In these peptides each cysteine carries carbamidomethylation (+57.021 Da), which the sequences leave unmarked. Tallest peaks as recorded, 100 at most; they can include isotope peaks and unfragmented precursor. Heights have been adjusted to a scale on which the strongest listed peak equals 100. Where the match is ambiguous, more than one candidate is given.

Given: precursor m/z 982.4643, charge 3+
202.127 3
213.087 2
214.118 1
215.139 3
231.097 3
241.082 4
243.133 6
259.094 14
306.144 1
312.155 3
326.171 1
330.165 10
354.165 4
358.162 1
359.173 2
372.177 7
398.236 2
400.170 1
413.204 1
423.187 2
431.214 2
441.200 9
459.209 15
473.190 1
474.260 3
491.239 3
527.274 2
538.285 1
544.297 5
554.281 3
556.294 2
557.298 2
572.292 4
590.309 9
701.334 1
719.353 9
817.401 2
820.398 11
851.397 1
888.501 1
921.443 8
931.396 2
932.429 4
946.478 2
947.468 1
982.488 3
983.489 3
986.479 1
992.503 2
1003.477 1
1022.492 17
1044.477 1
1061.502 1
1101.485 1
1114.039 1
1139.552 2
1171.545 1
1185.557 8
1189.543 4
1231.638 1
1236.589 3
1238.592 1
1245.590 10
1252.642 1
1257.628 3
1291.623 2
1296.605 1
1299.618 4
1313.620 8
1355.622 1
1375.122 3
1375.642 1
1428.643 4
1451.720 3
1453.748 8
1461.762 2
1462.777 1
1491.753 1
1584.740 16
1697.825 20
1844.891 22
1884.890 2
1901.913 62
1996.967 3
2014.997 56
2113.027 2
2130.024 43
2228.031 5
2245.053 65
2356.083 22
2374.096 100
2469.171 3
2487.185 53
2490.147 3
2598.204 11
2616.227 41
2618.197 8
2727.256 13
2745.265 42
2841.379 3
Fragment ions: 491.239 y(4), 590.309 y(5), 719.353 y(6), 820.398 y(7), 921.443 y(8), 1022.492 y(9), 1185.557 y(10), 1313.620 y(11), 1428.643 y(12), 1584.740 y(13), 1697.825 y(14), 1844.891 y(15), 1901.913 y(16), 2014.997 y(17), 2130.024 y(18), 2245.053 y(19), 2374.096 y(20), 2487.185 y(21), 2616.227 y(22), 2745.265 y(23), 330.165 b(3), 459.209 b(4), 572.292 b(5), 701.334 b(6), 931.396 b(8), 1044.477 b(9), 1101.485 b(10), 2356.083 b(20), 1884.890 y(16)-NH3, 2228.031 y(19)-NH3, 2469.171 y(21)-H2O, 2598.204 y(22)-H2O, 1299.618 y(22)-H2O²⁺, 2727.256 y(23)-H2O, 312.155 b(3)-H2O, 441.200 b(4)-H2O, 554.281 b(5)-H2O, 431.214 a(4), 544.297 a(5), 213.087 internal TE-H2O, 214.118 internal VN, 215.139 internal LE-CO, 231.097 internal TE, 241.082 internal EE-H2O, 243.133 internal LE, 259.094 internal EE, 354.165 internal LEE-H2O, 358.162 internal LED, 372.177 internal LEE, 473.190 internal LEDD
Shortlist: {"SLEELEDDLGFLRDQYTTTEVNMAR": "99%"}
PTMs: none
Calculated monoisotopic mass: 2944.3760 Da
Precursor error: -1.7 ppm
Cleavages seen: 20 of 24
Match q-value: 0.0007
Protein: Prefoldin subunit 3 (NEMVEDRAFT_v1g176056, A7T0Y5)
Location: 150-174
Protein's organism: Nematostella vectensis
Order not shown by the fragments: S1-L2, N22-R25

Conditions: The sample originates from Nematostella vectensis. Digest: trypsin. Source instrument: Q Exactive. Note that fragments of known charge are reported as if singly charged.